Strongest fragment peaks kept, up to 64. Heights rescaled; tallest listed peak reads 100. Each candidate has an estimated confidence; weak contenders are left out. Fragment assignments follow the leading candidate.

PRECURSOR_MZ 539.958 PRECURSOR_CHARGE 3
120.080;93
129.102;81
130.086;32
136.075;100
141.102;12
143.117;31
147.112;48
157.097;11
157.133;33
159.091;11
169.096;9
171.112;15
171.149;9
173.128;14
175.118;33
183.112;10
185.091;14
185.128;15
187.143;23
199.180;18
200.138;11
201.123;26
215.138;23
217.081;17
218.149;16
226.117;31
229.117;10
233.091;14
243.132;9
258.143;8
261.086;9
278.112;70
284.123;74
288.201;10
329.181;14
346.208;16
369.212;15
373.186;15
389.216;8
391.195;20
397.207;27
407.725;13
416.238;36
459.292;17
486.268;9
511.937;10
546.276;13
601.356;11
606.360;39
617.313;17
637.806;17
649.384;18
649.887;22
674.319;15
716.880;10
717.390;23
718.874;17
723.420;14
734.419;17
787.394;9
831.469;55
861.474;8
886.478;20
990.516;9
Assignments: 147.112 (y1 +K), 218.149 (y2 +A), 346.208 (y3 +Q), 459.292 (y4 +I), 606.360 (y5 +F), 734.419 (y6 +Q), 831.469 (y7 +P), 416.238 (y7^2), 278.112 (b2 +YN), 391.195 (b3 +L), 674.319 (b6 +PAD), 787.394 (b7 +L), 129.102 (y1-H2O), 130.086 (y1-NH3), 200.138 (y2-H2O), 201.123 (y2-NH3), 329.181 (y3-NH3), 717.390 (y6-NH3), 407.725 (y7-NH3^2), 261.086 (b2-NH3), 373.186 (b3-H2O), 141.102 (internal PA-CO), 169.096 (internal PA), 226.117 (internal PQ), 229.117 (internal DL), 284.123 (internal PAD), 389.216 (internal QFI), 397.207 (internal LPAD), 486.268 (internal LPQF), 120.080 (Imm-F), 136.075 (Imm-Y)
Best match: YNLPADLPQFIQAK [almost certain]
PTMs: none; Chemical formula: C76H116N18O21; Calculated mass: 1616.8562 Da; Bonds covered: 10 of 13; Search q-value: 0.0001; Source protein: Nebulin (Neb, A0A571BF58); Precursor neutral mass: 1616.852 Da

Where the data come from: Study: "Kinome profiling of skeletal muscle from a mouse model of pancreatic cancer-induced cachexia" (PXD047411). The analysed material came from Mus musculus. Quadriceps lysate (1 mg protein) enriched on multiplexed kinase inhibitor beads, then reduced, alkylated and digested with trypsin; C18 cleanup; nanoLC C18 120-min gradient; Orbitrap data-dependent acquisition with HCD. The protease here was trypsin. Recorded with HCD fragmentation (instrument: Q Exactive HF).